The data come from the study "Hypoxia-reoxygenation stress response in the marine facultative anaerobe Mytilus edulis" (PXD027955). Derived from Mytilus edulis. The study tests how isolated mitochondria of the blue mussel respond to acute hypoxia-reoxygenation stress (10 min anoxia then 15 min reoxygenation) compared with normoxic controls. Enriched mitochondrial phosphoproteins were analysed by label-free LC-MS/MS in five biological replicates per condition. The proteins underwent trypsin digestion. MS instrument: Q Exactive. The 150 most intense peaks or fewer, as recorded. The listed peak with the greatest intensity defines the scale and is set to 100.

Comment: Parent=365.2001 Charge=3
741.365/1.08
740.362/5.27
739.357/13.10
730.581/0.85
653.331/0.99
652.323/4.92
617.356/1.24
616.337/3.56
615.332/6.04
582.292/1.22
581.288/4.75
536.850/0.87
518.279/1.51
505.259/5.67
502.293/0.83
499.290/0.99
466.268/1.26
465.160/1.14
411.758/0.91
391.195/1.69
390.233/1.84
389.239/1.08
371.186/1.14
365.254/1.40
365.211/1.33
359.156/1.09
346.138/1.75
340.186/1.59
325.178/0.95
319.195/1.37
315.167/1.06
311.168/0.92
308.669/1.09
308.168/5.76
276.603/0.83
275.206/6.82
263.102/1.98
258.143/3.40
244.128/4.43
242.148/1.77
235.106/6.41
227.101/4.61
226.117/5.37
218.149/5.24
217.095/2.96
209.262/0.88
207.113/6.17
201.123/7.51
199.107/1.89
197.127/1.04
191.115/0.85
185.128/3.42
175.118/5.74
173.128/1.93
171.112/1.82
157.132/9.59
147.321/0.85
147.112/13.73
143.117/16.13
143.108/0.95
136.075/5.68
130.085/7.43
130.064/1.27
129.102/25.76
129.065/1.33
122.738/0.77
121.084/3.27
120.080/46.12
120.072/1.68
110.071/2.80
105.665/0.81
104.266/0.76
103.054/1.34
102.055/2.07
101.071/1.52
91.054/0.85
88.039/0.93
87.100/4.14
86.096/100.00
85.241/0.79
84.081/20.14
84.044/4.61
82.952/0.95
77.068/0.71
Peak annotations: 84.081 is immonium K-NH3; 86.096 is immonium L/I; 87.100 is immonium L/I iso1; 88.039 is immonium D; 101.071 is int. AG-CO; 120.080 is immonium F; 121.084 is immonium F iso1; 129.065 is int. AG; 129.102 is y1-H2O; 130.085 is y1-NH3; 143.117 is int. GL-CO; 147.112 is y1; 157.132 is a2; 171.112 is int. GL; 173.128 is int. LS-CO; 185.128 is b2; 201.123 is int. LS; 207.113 is int. SF-CO; 217.095 is int. SF-H2O; 235.106 is int. SF; 242.148 is b3; 244.128 is y4-H2O(2+); 258.143 is int. GLS; 263.102 is int. FD; 275.206 is y2; 359.156 is int. DDK; 390.233 is y3; 465.160 is int. SFDD; 505.259 is y4; 652.323 is y5; 653.331 is y5 iso1; 739.357 is y6; 740.362 is y6 iso1; 741.365 is y6 iso2
What it could be:
1. LAGLSFDDKK (99%)
Modifications: none; Elemental formula: C49H80N12O16; Monoisotopic mass: 1092.5815 Da; Bonds covered: 8 of 9; Organism: Mytilus edulis